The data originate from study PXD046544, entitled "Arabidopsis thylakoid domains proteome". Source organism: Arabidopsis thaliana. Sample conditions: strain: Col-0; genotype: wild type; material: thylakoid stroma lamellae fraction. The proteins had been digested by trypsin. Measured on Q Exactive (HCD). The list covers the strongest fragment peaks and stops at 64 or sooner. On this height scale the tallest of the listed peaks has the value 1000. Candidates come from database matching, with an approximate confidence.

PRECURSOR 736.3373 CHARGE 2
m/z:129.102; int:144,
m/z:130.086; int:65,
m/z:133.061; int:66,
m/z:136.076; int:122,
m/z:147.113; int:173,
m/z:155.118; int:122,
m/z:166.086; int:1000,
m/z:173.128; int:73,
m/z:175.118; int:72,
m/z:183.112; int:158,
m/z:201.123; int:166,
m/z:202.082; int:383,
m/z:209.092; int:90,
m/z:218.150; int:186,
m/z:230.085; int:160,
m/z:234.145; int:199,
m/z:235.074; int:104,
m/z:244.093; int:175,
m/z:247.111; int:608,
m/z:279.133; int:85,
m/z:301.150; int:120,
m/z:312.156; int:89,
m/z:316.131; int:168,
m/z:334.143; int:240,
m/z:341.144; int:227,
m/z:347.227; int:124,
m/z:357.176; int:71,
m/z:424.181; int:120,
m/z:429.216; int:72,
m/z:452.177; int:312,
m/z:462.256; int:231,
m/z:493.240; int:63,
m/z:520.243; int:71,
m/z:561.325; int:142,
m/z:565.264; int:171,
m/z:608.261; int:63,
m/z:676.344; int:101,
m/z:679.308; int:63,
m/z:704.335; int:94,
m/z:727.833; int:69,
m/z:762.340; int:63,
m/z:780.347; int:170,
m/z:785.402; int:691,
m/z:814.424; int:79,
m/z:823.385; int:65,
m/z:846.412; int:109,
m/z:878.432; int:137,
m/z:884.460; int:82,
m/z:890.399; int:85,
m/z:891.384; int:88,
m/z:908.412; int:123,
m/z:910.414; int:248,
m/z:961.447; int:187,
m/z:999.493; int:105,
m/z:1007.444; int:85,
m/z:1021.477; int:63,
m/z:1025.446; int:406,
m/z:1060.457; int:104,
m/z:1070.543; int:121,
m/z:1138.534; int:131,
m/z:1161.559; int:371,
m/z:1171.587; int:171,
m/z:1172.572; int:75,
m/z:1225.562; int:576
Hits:
1. VM[+15.9949]SLDSM[+15.9949]DVDLSK, very high
PTMs: oxidation on M2 and oxidation on M7; Chemical formula: C59H102N14O25S2; Mass error: +1.3 ppm; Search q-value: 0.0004; Stretches of unproven order: V1-M2
Matched peaks: 247.111 is b2; 1225.562 is y11; 1025.446 is y9; 1161.559 is y11-CH4SO; 910.414 is y8; 334.143 is b3; 462.256 is y4; 234.145 is y2; 961.447 is y9-CH4SO; 147.113 is y1; 316.131 is b3-H2O; 183.112 is b2-CH4SO; 129.102 is y1-H2O; 561.325 is y5; 1138.534 is y10; 347.227 is y3; 676.344 is y6; 704.335 is p-CH4SO²⁺; 1007.444 is y9-H2O; 429.216 is b4-H2O; 130.086 is y1-NH3; 823.385 is y7